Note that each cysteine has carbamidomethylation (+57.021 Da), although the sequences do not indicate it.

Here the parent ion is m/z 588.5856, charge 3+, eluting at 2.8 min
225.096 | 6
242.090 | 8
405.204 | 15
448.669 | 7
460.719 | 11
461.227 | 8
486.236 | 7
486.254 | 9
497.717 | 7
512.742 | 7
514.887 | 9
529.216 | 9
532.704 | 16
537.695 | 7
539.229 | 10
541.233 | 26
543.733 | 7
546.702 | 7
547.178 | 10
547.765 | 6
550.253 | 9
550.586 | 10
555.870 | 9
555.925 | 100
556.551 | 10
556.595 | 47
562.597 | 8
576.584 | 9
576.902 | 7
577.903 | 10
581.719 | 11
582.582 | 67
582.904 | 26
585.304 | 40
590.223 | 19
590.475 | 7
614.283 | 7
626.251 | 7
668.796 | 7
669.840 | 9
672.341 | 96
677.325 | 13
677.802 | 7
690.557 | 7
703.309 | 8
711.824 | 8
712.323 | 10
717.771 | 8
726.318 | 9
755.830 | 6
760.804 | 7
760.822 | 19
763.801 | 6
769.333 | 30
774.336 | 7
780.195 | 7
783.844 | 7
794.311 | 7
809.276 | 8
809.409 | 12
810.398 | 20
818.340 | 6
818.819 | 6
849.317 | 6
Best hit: KDS[Phospho]QNSSQHSVSSHR (low); alternatively KDSQNS[Phospho]SQHSVSSHR (very low); alternatively KDSQNSS[Phospho]QHSVSSHR (very low)
The peaks do not settle the modification site.
Protein: Membrane-associated guanylate kinase, WW and PDZ domain-containing protein 1 (MAGI1, Q96QZ7)
Species: Homo sapiens
What each peak is, assuming the first:
225.096: int. HS
405.204: y7^2
460.719: y8-17^2
486.236: y4
497.717: b9-98^2
512.742: y9^2
537.695: b9-18^2
541.233: b10-98^2
546.702: b9^2
555.925: p-98^3
581.719: b10-17^2
582.582: p-18^3
582.904: p-17^3
585.304: y5
590.223: b10^2
668.796: y12-17^2
672.341: y6
677.325: y12^2
677.802: b13-98^2
711.824: y13-98^2
712.323: y13-98^2+i
760.822: y13^2
769.333: y14-98^2
809.276: b7-18
809.409: y7
818.340: y14^2

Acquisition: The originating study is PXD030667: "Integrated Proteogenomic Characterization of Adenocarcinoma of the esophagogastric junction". The sample analysed here came from Homo sapiens. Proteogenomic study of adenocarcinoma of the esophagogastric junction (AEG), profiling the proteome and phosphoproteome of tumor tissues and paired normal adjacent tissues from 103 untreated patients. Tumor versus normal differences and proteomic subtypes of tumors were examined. Digested with trypsin. Run on autoflex.